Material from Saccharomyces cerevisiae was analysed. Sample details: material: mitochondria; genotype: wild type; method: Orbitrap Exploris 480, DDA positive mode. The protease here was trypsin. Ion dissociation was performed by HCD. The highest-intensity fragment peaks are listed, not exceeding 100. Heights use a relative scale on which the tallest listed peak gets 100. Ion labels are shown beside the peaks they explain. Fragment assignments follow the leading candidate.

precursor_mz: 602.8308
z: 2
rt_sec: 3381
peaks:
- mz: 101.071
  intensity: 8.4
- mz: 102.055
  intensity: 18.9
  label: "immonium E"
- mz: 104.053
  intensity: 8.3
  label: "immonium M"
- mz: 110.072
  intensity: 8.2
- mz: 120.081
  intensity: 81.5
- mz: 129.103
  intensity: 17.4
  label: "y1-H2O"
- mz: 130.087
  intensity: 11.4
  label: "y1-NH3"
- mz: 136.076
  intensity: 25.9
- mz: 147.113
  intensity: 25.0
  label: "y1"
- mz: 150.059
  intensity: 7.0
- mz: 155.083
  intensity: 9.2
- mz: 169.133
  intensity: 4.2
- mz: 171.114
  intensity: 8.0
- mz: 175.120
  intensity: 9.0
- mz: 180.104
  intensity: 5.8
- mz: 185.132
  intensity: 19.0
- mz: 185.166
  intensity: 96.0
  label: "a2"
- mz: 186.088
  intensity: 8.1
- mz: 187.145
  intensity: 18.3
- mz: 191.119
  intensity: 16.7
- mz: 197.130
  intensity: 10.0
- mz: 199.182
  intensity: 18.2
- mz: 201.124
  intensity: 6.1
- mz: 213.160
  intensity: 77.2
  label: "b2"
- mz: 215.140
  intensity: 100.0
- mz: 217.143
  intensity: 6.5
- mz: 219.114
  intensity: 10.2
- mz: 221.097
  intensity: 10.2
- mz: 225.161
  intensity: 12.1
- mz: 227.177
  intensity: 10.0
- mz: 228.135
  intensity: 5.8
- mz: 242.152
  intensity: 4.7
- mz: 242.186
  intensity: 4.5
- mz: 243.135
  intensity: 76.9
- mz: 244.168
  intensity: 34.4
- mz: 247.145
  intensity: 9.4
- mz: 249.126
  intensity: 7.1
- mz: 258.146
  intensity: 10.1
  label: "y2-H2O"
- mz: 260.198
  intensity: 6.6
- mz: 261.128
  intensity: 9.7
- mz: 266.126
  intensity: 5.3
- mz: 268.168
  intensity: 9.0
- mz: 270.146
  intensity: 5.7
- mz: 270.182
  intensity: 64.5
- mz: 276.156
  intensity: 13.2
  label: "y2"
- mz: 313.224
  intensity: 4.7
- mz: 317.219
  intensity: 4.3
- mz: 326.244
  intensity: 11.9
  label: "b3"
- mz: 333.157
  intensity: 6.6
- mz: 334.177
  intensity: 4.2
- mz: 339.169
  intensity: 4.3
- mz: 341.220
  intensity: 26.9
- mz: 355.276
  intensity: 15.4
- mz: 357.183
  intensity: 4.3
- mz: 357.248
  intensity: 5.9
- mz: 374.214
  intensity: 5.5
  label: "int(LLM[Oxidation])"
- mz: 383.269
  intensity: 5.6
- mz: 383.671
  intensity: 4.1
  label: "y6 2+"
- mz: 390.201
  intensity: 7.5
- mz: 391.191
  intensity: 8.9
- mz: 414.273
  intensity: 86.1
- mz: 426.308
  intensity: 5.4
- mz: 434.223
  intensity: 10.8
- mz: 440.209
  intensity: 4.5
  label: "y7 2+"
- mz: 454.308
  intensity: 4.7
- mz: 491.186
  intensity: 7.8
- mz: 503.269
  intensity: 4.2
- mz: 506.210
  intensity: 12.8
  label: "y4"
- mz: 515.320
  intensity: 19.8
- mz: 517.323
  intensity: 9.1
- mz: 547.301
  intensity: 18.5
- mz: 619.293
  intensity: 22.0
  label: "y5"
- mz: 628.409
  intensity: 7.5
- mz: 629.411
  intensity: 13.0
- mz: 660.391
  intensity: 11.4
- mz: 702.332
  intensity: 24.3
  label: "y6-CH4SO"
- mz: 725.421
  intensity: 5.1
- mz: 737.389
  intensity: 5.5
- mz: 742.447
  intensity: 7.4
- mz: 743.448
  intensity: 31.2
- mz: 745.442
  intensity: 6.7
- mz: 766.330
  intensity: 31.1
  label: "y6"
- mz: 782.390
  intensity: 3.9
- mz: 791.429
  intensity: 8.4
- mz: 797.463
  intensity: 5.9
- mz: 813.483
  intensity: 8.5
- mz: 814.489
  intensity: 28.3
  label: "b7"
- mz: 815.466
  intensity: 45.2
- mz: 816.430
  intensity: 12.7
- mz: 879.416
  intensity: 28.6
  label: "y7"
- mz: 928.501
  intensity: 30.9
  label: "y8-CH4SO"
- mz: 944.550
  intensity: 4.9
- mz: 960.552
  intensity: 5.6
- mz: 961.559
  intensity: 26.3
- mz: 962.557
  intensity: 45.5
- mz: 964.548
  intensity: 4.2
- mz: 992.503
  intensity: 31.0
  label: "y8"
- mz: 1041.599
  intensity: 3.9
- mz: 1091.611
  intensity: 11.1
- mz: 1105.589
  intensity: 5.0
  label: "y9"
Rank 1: VLLLM[Oxidation]LDDEK
Confidence: 99%
Mods: oxidation on M5 | Calculated mass: 1203.6421 Da | Mass error: +4.1 ppm | Protein: Meiotic sister-chromatid recombination protein 6, mitochondrial (MSC6, Q08818) | Position in protein: 444-453 | Protein's organism: Saccharomyces cerevisiae | Precursor neutral mass: 1203.647 Da